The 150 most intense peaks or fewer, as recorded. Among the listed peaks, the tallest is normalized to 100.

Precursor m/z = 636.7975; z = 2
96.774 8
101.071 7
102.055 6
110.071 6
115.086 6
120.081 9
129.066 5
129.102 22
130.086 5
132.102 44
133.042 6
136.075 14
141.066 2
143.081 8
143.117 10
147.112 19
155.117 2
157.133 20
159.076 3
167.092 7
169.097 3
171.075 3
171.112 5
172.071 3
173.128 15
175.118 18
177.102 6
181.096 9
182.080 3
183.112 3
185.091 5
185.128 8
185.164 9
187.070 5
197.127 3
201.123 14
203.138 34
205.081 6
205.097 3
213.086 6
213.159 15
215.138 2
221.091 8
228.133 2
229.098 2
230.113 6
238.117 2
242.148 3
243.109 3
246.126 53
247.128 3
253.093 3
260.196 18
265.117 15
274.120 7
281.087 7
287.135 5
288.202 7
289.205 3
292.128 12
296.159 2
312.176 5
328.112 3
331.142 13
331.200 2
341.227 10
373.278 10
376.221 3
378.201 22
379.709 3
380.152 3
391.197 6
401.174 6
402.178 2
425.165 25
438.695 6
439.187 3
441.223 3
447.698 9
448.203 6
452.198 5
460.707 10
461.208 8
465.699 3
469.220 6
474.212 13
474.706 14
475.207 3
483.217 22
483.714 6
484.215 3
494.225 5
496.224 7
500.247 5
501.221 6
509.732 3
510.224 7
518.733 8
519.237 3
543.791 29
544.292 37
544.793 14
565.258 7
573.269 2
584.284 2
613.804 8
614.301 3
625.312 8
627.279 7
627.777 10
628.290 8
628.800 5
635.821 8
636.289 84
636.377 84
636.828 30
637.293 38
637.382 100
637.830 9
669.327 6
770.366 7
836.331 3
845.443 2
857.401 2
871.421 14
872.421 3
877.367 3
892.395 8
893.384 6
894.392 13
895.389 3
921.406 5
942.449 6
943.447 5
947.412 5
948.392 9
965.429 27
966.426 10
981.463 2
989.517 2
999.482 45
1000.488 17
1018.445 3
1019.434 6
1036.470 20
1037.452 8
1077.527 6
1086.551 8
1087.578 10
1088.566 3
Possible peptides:
  C(cam)IGATTLDEHR (probable)
Modified residues: carbamidomethylation on C1
Chemical formula: C51H85N17O19S
Mass error: -9.7 ppm
Explained intensity: 15%
Measured neutral mass: 1271.580 Da
Labelled peaks:
y1	175.118
y2	312.176
y3	441.223
y5	669.327
y7	871.421
y8	942.449
y9	999.482
y9^2+	500.247
b2	274.120
b3	331.142
y9-H2O	981.463
a1	133.042
a2	246.126
p-NH3^2+	628.290
imm E	102.055
imm H	110.071
a2 isotope	247.128
y7 isotope	872.421
y8 isotope	943.447
y9 isotope	1000.488

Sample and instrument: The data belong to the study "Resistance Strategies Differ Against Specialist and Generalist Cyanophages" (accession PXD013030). Experimental condition: organism: Synechococcus; treatment: cyanophage infection. Enzyme: trypsin. For these measurements the instrument was Q Exactive and fragmentation was done by HCD.